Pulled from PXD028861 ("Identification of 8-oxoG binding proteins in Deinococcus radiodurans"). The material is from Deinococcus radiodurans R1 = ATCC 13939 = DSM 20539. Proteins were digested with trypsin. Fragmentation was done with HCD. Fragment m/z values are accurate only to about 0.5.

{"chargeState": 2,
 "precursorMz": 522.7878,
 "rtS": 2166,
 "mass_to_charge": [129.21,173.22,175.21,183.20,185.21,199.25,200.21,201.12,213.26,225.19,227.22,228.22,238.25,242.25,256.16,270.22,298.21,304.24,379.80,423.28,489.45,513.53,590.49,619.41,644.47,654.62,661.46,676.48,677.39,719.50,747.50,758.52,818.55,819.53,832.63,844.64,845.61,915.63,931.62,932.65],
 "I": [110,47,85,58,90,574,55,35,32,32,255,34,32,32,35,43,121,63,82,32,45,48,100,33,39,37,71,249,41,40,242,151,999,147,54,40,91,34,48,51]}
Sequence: LIAAGSVEER, high
Modified residues: none; Calculated mass: 1043.5611 Da; Explained intensity: 66%; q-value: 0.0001; Taxon: Deinococcus radiodurans; Order taken from the database: V7-E8
Marked peaks: 175.21 [y1]; 304.24 [y2]; 619.41 [y5]; 676.48 [y6]; 747.50 [y7]; 818.55 [y8]; 931.62 [y9]; 227.22 [b2]; 298.21 [b3]; 513.53 [b6]; 199.25 [a2]; 677.39 [y6 13C]; 819.53 [y8 13C]